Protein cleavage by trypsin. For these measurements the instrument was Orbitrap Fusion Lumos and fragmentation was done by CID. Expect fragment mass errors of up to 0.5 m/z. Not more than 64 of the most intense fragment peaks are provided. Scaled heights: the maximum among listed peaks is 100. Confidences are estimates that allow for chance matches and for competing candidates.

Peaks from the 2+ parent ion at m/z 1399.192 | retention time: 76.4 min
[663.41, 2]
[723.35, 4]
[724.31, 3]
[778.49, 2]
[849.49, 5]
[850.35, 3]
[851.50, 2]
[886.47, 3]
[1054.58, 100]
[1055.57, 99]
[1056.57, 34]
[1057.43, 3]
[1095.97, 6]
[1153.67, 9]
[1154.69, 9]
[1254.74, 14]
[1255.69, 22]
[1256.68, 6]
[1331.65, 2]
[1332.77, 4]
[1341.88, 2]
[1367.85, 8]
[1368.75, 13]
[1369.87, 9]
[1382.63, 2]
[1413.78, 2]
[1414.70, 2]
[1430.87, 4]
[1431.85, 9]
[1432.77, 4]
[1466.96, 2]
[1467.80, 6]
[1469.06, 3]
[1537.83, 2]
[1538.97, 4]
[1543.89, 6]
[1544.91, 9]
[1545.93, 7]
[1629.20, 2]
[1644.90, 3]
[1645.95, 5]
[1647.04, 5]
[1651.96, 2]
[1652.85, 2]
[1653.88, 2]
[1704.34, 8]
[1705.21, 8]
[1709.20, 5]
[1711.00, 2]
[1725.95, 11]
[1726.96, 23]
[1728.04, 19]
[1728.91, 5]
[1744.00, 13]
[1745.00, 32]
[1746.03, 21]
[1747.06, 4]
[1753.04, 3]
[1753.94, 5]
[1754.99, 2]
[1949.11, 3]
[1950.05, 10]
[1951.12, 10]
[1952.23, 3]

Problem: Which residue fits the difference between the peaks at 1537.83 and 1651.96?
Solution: The difference is 114.13, which corresponds to asparagine (N), residue mass 114.04.

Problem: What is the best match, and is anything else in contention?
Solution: DAEAYLGEPVTNAVITVPAYFSDAQR (high, 99%)

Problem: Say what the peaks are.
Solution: 663.41 -> b_6 | 723.35 -> y_6 | 849.49 -> b_8 | 850.35 -> b_8 iso1 | 886.47 -> y_7 | 1054.58 -> y_9 | 1153.67 -> y_10 | 1254.74 -> y_11 | 1331.65 -> b_13 | 1341.88 -> y_25^2+ | 1367.85 -> y_12 | 1413.78 -> b_14-17 | 1414.70 -> b_14-17 iso1 | 1430.87 -> b_14 | 1466.96 -> y_13 | 1537.83 -> y_14 | 1543.89 -> b_15 | 1644.90 -> b_16 | 1651.96 -> y_15 | 1652.85 -> y_15 iso1 | 1725.95 -> b_17-18 | 1726.96 -> b_17-17 | 1728.04 -> b_17-17 iso1 | 1744.00 -> b_17 | 1753.04 -> y_16 | 1949.11 -> y_18

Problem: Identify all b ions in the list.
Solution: b6, b8, b13, b14, b15, b16 and b17.

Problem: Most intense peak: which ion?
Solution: The ion y_9 accounts for m/z 1054.58: the last 9 residues (PAYFSDAQR), charge 1+.

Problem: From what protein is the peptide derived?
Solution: Chaperone protein DnaK (dnaK, U1FCX6), residues 102 to 127.

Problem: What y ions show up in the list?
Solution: y6, y7, y9, y10, y11, y12, y13, y14, y15, y16, y18 and y25.